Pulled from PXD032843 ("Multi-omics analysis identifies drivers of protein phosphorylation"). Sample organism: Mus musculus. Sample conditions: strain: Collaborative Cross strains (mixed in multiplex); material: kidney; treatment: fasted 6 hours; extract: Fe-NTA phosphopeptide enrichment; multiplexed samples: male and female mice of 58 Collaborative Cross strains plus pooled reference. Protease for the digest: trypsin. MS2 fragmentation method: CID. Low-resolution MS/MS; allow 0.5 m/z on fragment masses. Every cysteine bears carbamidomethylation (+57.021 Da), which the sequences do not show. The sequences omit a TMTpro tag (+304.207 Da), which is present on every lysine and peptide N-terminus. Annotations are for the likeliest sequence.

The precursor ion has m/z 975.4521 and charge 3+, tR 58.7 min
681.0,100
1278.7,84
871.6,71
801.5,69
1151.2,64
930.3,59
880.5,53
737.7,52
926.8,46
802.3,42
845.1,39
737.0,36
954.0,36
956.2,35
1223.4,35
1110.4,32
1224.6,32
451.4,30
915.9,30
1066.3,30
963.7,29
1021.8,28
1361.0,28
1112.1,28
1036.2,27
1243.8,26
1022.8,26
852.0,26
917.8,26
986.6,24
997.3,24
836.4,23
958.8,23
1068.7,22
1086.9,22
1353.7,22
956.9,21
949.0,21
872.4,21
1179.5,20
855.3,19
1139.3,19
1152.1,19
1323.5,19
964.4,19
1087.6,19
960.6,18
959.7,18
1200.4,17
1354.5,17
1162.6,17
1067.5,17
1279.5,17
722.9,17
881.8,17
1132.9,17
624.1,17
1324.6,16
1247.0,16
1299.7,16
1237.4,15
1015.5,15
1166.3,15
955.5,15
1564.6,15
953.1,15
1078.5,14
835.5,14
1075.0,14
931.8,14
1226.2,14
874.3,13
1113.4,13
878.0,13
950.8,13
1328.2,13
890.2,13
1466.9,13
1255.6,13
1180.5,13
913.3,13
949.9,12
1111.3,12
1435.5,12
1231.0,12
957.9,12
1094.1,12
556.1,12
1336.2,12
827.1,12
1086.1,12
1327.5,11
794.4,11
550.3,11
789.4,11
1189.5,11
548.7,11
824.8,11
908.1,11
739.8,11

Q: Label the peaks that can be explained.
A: y5 (624.1) | y8 (953.1) | y9 (1066.3) | y12 (1323.5) | y14 (1564.6) | y16(2+) (908.1) | b6 (1110.4) | b7 (1223.4) | b8(2+) (681.0) | b9(2+) (737.7) | b10(2+) (801.5) | b11(2+) (845.1) | b12(2+) (880.5) | b13(2+) (930.3) | b14(2+) (986.6) | b17(2+) (1151.2) | b18(2+) (1179.5) | b19(2+) (1243.8) | y8-98 (855.3) | b6 13C (1111.3) | b7 13C (1224.6) | y12 13C (1324.6)

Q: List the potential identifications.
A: ECEEEEIHIQSAVLAEEGQS(+79.97)PR (99%)

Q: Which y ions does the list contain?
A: y5, y8, y9, y12, y14 and y16.

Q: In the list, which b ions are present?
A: b6, b7, b8, b9, b10, b11, b12, b13, b14, b17, b18 and b19.